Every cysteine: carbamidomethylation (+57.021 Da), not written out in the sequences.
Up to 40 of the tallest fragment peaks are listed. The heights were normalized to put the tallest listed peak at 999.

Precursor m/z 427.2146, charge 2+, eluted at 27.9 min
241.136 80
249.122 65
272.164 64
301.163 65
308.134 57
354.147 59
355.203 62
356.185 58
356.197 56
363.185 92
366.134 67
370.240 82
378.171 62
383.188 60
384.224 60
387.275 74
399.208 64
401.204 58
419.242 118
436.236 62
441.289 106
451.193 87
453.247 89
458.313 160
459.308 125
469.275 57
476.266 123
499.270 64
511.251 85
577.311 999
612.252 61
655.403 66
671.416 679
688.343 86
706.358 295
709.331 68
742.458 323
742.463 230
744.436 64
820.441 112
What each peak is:
y3	419.242
y4	476.266
y5	577.311
y6	706.358
b3	378.171
y6-18	688.343
a2	249.122
internal-ETGL	401.204
Best candidate: FETGLMR
Estimated confidence: very high
Lower-ranked matches: -
PTMs: none
Chemical formula: C37H60N10O11S
Monoisotopic mass: 852.4164 Da
Matched intensity: 34%
Protein: Patatin family phospholipase domain protein (CCNA_03602, A0A0H3CCM4)
Organism: Caulobacter vibrioides
Residues the ladder does not order: L5-R7

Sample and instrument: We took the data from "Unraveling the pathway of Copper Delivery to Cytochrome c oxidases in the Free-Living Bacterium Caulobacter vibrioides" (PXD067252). Sample: Caulobacter vibrioides NA1000. Experimental condition: strain: NA1000; material: whole cells. Peptides were generated by digestion with trypsin. The instrument used was timsTOF Pro.